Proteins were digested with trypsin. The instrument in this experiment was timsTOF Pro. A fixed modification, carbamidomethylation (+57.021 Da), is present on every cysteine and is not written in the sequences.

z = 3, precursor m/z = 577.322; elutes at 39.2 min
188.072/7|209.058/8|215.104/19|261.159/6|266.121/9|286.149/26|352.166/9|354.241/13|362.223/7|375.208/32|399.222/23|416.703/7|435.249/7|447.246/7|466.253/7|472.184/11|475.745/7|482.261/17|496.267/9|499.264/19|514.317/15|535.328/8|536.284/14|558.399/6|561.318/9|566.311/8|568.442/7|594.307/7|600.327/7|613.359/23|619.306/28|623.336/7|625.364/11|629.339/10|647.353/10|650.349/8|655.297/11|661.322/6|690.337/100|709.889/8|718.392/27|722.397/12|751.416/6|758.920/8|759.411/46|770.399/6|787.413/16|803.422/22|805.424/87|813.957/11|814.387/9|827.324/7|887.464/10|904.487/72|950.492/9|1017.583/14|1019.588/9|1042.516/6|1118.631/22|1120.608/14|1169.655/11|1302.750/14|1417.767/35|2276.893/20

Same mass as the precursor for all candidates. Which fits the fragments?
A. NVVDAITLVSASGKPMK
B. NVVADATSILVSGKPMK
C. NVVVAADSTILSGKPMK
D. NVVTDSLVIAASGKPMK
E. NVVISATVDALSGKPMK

Candidate A, NVVDAITLVSASGKPMK. Matches among the b and y ions: 10 for A, 4 for B, 4 for C, 5 for D and 4 for E.

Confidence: very high
Labelled peaks: 375.21 -> y3, 647.35 -> y6, 718.39 -> y7, 805.42 -> y8, 904.49 -> y9, 1017.58 -> y10, 1118.63 -> y11, 1302.75 -> y13, 1417.77 -> y14, 758.92 -> y15^2+, 629.34 -> y6-H2O, 787.41 -> y8-H2O, 887.46 -> y9-NH3, 399.22 -> internal VDAI
Apparently also in the isolation window: GFFLAGMQQR, charge 2, m/z 577.79; its peaks: 352.17 -> b3, 536.28 -> b5, 690.34 -> y6, 803.42 -> y7, 950.49 -> y8